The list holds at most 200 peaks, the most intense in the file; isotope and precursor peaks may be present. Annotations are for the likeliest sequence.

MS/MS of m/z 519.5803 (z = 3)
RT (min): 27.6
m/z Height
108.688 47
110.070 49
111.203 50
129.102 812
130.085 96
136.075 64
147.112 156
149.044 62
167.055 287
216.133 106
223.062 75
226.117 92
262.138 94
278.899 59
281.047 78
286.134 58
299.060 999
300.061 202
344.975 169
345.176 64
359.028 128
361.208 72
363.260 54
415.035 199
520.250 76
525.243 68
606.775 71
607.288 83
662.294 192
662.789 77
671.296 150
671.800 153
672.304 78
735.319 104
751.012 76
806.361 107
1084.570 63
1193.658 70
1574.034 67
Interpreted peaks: y1 = 147.112; y2 = 262.138; y3 = 361.208; y6 = 735.319; y7 = 806.361; y9^2 = 525.243; y10^2 = 606.775; y11^2 = 671.296; b2 = 216.133; b3 = 345.176; y1-18 = 129.102; y1-17 = 130.085; y11-18^2 = 662.294; immonium Y = 136.075; y11^2 isotope = 671.800; y11^2 2nd isotope = 672.304
Likeliest peptide: SKEYDKAENMVDK, probability 0.99
Modified residues: none
Elemental formula: C65H105N17O25S
Precursor mass error: +0.2 ppm
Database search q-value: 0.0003

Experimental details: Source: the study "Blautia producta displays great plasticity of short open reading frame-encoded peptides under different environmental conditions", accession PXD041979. Species: Blautia producta ATCC 27340 = DSM 2950. The sample: strain: DSM 2950; genome: CP039126; material: cells; time: exponential phase; medium: YCFA; extract: low-molecular-weight fraction, basic depletion (ACN/TEAB). Digestion: trypsin. Fragmentation used: HCD.